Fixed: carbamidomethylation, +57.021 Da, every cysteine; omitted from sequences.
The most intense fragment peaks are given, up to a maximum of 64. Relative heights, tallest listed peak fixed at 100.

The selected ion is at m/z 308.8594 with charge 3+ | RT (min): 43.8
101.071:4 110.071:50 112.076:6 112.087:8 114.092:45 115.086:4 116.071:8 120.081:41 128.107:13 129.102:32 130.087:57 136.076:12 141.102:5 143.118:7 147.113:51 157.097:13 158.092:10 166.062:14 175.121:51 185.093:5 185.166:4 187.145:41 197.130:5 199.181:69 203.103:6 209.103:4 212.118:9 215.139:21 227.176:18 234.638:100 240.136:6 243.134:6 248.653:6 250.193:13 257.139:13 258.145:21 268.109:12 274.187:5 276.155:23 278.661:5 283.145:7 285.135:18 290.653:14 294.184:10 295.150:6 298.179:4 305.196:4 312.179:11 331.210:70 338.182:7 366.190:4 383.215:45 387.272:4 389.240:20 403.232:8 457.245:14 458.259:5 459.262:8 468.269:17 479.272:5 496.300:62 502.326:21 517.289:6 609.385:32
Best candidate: TTLIIAHR [near certain]
Calculated monoisotopic mass: 923.5553 Da
Error: +1.2 ppm
Explained intensity: 25%
Observed mass: 923.556 Da
Residues whose order the peaks leave open: none
Peak assignments:
101.071 4 none
110.071 50 imm. H
112.076 6 none
112.087 8 imm. R-NH3
114.092 45 none
115.086 4 none
116.071 8 none
120.081 41 none
128.107 13 none
129.102 32 none
130.087 57 none
136.076 12 none
141.102 5 none
143.118 7 none
147.113 51 none
157.097 13 none
158.092 10 y1-NH3
166.062 14 none
175.121 51 y1
185.093 5 b2-H2O
185.166 4 none
187.145 41 none
197.130 5 none
199.181 69 none
203.103 6 b2
209.103 4 none
212.118 9 none
215.139 21 none
227.176 18 none
234.638 100 none
240.136 6 none
243.134 6 none
248.653 6 y4 2+
250.193 13 none
257.139 13 none
258.145 21 none
268.109 12 none
274.187 5 none
276.155 23 none
278.661 5 none
283.145 7 none
285.135 18 none
290.653 14 none
294.184 10 none
295.150 6 y2-NH3
298.179 4 b3-H2O
305.196 4 y5 2+
312.179 11 y2
331.210 70 none
338.182 7 none
366.190 4 y3-NH3
383.215 45 y3
387.272 4 none
389.240 20 none
403.232 8 none
457.245 14 none
458.259 5 none
459.262 8 none
468.269 17 none
479.272 5 y4-NH3
496.300 62 y4
502.326 21 none
517.289 6 none
609.385 32 y5

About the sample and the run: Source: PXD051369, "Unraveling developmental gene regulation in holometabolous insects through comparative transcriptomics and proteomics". This sample is of Bombyx mori origin. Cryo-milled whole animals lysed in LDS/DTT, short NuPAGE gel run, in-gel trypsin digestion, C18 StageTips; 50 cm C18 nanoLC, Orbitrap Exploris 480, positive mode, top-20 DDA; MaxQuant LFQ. Sample details: material: whole animal; time: pupa, day 3 post-pupation; stage: pupa. Enzyme: trypsin. Fragmentation by HCD; spectra measured on Orbitrap Exploris 480.